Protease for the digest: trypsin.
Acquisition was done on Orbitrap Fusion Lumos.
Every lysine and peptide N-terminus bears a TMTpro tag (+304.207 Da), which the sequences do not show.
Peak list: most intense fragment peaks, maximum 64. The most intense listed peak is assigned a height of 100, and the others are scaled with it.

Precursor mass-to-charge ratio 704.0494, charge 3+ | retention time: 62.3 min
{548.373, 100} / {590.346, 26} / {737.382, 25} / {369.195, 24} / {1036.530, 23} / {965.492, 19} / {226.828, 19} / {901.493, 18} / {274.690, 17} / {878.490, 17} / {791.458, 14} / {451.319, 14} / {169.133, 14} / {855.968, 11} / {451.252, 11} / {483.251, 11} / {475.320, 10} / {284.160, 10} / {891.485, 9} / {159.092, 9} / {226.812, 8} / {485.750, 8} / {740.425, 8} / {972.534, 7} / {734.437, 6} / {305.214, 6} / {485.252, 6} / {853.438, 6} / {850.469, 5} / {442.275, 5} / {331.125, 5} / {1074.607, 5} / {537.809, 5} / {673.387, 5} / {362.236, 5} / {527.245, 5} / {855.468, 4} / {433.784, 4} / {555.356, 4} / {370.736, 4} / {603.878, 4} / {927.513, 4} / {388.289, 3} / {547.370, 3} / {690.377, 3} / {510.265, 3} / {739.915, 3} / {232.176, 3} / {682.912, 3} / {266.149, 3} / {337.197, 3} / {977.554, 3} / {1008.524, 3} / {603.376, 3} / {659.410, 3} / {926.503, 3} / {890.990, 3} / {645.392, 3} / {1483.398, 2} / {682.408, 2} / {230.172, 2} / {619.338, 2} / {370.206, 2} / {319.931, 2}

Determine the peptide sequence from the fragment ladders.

Given a precursor m/z of 704.0494 and a charge of 3+, the neutral mass equals 2109.126 Da.

Take water plus a proton (19.018) as the start and read the y series from the C-terminus:
y1 451.319: +432.301 = K(+304.21)
y2 548.373: +97.054 = P
y ion 734.437: +186.064 = a gap, perhaps W, or A + D, or E + G
y ion 791.458: +57.021 = G
y ion 878.490: +87.032 = S
y ion 977.554: +99.064 = V
y ion 1074.607: +97.053 = P
Mass difference, last y ion to MH+: 1035.53 = a gap, left open

For the b series, read from the N-terminus and start from a proton (1.007):
b1 362.236: +361.229 = G with the terminal +304.21
b2 475.320: +113.084 = L/I
b3 590.346: +115.026 = D
b4 737.382: +147.036 = M(+15.99)
b5 850.469: +113.087 = L/I
b6 965.492: +115.023 = D
b7 1036.530: +71.038 = A

These steps get as far as GLDM(+15.99)LDAPVSG[186.064 Da]PK, leaving the gaps open. I and L are not distinguished.

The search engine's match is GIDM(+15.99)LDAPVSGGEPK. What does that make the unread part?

186.064: GE, 186.064 by calculation
Its calculated mass is 2109.127 Da, and the precursor gives 2109.126.

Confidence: 99%
Explained peaks: PVS-H2O internal 266.149; y2²⁺ 274.690; PVS internal 284.160; whole tag 305.214; SGGE internal 331.125; b1 362.236; y1 451.319; b2 475.320; PVSGGE internal 527.245; y8²⁺ 537.809; y2 548.373; b3 590.346; y3-H2O 659.410; b4-CH4SO 673.387; y4 734.437; b4 737.382; y5 791.458; b5 850.469; y6 878.490; b6-CH4SO 901.493; b6 965.492; b7-CH4SO 972.534; y7 977.554; b7 1036.530; y8 1074.607